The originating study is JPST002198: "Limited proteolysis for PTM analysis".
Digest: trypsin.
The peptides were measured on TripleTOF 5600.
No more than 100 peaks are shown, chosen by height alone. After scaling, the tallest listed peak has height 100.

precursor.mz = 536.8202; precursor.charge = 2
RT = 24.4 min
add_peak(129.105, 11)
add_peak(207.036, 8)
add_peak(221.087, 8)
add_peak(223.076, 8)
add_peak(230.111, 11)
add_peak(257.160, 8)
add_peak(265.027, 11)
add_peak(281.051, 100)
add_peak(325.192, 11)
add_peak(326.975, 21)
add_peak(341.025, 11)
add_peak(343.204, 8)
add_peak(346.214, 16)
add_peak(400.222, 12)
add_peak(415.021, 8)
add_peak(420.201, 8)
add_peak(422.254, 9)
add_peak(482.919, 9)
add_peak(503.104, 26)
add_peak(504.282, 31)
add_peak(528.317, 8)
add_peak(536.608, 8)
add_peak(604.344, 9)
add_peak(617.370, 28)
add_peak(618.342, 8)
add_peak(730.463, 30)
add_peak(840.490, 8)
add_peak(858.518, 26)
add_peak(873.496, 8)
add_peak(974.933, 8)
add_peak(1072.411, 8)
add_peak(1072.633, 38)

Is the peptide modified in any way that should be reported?
No modification to report.

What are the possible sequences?
LTQLISAAQK
Confidence: 99%

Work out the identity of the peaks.
y1-H2O (129.105), b3-H2O (325.192), b3 (343.204), y3 (346.214), y4-NH3 (400.222), y5 (504.282), prec-NH3 2+ (528.317), y6 (617.370), y7 (730.463), y8 (858.518)

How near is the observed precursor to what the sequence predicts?
Theory gives m/z 536.8217; the error is then -2.8 ppm.

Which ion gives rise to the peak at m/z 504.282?
m/z 504.282 is identified as y5, representing the last 5 residues (SAAQK), charge 1+.

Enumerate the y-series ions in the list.
y3, y5, y6, y7 and y8.

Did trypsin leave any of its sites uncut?
None present.